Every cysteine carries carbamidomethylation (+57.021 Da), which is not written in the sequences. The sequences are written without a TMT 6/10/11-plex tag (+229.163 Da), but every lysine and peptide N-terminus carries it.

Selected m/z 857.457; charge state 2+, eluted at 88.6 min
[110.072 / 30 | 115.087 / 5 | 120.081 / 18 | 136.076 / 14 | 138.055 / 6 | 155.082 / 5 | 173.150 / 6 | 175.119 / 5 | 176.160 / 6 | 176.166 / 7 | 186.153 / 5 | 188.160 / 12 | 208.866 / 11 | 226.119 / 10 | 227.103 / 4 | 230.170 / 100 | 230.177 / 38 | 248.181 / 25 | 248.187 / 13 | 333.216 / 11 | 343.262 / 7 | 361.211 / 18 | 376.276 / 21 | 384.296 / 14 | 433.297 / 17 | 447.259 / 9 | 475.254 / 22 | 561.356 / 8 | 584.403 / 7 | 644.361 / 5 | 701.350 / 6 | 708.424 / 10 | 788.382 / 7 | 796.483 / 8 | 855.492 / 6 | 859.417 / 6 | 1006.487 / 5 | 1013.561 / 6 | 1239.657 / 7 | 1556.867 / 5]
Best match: MNPQ[Deamidated]SAFFQGK
Conf.: almost certain
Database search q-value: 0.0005
From protein: Sterol carrier protein 2 (SCP2, P22307)
Residues: 512-522
Protein's organism: Homo sapiens
Observed mass: 1712.899 Da
Ion assignments: F immonium (120.081); cleaved tag (230.170); a1 (333.216); b1 (361.211); y1 (376.276); y2 (433.297); a2 (447.259); b2 (475.254); y3 (561.356); b4 (701.350); y4 (708.424); b5 (788.382); y5 (855.492); b6 (859.417); b7 (1006.487); y7 (1013.561); y9 (1239.657)

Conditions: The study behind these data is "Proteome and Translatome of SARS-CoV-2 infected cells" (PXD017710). Sample species: Homo sapiens. Experimental condition: run type: fraction series; material: cells; fraction: 6. The digesting enzyme was trypsin. Mass spectrometer Q Exactive HF, fragmentation HCD.